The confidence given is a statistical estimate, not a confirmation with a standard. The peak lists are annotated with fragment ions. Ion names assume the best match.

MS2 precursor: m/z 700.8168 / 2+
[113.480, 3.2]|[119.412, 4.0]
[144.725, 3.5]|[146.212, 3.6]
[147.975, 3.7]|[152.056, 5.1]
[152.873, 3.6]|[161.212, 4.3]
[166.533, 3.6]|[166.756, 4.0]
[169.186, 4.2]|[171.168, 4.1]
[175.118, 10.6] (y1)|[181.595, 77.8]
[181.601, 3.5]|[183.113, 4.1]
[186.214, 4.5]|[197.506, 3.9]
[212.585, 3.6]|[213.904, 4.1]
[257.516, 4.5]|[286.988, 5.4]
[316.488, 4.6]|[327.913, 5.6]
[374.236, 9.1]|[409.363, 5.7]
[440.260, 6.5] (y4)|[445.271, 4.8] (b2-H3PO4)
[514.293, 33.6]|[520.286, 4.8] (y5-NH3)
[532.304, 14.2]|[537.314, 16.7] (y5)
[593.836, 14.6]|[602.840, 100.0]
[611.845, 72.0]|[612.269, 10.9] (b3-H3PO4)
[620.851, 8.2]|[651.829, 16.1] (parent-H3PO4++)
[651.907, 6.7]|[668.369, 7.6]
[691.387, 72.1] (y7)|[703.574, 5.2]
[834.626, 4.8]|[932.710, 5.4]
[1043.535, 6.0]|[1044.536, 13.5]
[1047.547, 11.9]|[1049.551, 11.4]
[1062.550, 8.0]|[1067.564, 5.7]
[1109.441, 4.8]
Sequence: (+304.21)-S(+79.97)AS(+79.97)PGPPPAR
Confidence in the match: 0.99
Modified residues: a TMTpro tag on the N-terminus, phosphorylation on S1 and phosphorylation on S3
Molecular formula: C48[13C]7H92N14[15N]2O22P2
Explained intensity: 22%
Protein: Splicing factor, arginine/serine-rich 19 (Scaf1, Q5U4C3)
Neutral mass: 1399.619 Da

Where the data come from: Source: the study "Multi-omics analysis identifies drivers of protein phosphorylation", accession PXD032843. Material from Mus musculus was analysed. Sample conditions: strain: Collaborative Cross strains (mixed in multiplex); material: heart; treatment: fasted 6 hours; extract: Fe-NTA phosphopeptide enrichment; multiplexed samples: male and female mice of 58 Collaborative Cross strains plus pooled reference. Proteins were subjected to digestion with trypsin. Fragmentation = HCD.